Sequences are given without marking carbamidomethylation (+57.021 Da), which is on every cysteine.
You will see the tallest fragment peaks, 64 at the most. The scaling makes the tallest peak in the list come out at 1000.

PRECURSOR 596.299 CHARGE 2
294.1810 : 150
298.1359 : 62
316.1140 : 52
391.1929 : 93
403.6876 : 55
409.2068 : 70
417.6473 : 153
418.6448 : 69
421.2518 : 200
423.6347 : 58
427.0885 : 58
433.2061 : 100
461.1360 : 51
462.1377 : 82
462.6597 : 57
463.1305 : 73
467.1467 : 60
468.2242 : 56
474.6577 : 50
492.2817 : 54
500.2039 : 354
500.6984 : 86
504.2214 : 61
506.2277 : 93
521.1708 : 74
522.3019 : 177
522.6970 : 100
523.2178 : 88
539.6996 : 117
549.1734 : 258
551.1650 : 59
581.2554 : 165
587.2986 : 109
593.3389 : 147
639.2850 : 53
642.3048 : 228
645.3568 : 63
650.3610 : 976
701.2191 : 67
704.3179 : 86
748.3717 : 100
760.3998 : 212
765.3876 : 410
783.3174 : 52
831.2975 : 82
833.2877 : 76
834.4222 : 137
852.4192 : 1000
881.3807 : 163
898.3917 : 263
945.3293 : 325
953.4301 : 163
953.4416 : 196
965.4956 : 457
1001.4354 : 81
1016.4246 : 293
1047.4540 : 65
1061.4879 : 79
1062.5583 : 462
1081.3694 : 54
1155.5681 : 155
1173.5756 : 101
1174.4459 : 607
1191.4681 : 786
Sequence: EPISDGATFVR
Conf.: confident, 99%
Modified residues: none
Chemical formula: C52H82N14O18
Calculated monoisotopic mass: 1190.5932 Da
Matched intensity: 37%
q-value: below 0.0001
Organism: Caulobacter vibrioides
Observed mass: 1190.583 Da
Peak labels: [(421.2518, "y3"), (522.3019, "y4"), (593.3389, "y5"), (650.3610, "y6"), (765.3876, "y7"), (852.4192, "y8"), (965.4956, "y9"), (1062.5583, "y10"), (409.2068, "b4-H2O"), (581.2554, "b6-H2O"), (587.2986, "prec-H2O^2")]

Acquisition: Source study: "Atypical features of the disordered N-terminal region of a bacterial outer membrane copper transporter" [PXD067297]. Organism: Caulobacter vibrioides NA1000. Recorded for this sample: strain: NA1000; medium: PYE. The proteins had been digested by trypsin. Spectra from timsTOF Pro.